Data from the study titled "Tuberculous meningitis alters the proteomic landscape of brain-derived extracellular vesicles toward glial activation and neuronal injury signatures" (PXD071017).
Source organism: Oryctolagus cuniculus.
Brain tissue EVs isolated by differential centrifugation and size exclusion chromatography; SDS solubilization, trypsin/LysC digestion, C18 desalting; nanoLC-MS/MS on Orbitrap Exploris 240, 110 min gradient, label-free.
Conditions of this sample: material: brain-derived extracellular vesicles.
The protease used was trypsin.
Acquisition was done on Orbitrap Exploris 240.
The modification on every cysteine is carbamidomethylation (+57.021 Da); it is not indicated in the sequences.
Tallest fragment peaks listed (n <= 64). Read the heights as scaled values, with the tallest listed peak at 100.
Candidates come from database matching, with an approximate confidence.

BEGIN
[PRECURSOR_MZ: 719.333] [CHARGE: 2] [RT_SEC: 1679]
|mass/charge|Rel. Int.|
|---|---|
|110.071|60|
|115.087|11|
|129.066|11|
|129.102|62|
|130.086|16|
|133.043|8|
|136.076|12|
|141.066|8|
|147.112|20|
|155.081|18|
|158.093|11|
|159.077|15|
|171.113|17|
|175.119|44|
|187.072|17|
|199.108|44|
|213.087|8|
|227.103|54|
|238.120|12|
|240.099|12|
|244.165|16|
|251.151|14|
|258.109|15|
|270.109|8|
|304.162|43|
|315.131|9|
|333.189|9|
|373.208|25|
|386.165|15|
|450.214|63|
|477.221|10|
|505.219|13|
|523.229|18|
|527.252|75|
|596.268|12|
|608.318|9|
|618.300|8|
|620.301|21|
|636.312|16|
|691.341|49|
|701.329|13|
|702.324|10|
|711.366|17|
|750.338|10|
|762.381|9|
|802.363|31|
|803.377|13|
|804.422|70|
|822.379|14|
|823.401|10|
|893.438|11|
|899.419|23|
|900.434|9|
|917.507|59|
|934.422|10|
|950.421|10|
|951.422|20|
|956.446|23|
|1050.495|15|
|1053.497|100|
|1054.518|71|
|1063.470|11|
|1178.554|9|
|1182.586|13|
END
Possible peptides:
  GTPEPGPPNATDER (confidence 0.99)
Calculated monoisotopic mass: 1436.6532 Da; Species: Oryctolagus cuniculus; Precursor neutral mass: 1436.651 Da; Order not shown by the fragments: G1-T2, P3-E4, P8-D12
Ions assigned: 141.066 b2-18; 158.093 y1-17; 159.077 b2; 175.119 y1; 238.120 b3-18; 304.162 y2; 450.214 y8^2; 527.252 y10^2; 596.268 internal PPNATD; 802.363 y7; 899.419 y8; 956.446 y9; 1053.497 y10